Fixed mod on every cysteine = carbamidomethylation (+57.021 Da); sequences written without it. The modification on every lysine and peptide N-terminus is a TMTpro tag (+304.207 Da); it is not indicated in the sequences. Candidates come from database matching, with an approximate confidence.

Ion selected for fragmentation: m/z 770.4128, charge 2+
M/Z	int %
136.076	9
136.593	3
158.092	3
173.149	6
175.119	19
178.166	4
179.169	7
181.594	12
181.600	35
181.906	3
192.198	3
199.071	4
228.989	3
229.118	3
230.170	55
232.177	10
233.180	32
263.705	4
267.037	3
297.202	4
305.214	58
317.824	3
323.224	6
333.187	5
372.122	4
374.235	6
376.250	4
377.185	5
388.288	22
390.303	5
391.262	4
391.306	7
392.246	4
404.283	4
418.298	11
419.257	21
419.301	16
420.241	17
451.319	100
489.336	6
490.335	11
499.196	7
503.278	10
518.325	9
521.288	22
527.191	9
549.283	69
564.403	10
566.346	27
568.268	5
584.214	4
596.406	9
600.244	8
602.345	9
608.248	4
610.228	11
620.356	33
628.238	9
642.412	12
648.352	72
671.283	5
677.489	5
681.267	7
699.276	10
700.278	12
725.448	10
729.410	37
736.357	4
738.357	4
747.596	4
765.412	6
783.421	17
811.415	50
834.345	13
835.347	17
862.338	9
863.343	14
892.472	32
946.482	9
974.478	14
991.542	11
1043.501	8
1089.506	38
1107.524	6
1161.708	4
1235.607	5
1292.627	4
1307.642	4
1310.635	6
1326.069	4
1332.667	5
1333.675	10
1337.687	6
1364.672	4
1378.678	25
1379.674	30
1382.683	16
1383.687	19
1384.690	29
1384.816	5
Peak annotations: y1 +K (451.319), y2 +D (566.346), y3 +Y (729.410), y4 +Y (892.472), y5 +V (991.542), b1 +S[Formyl] (420.241), b2 +E (549.283), b3 +V (648.352), b4 +Y (811.415), b5 +Y (974.478), b6 +D (1089.506), a1 (392.246), a2 (521.288), a3 (620.356), a4 (783.421), a5 (946.482), Y immonium (136.076), cleaved tag (305.214)
Interpretation: S[Formyl]EVYYDK (confidence 0.80)

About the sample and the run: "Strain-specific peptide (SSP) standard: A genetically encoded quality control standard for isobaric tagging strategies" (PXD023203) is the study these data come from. Sampled organism(s): Mus musculus. Sample details: material: liver; mixed channels: liver from 8 mouse strains (129S1/SvImJ, A/J, C57BL/6J, CAST/EiJ, NOD/ShiLtJ, NZO/HlLtJ, PWK/PhJ, WSB/EiJ). Digestion was done with trypsin. MS/MS on Orbitrap Eclipse, fragmentation by HCD.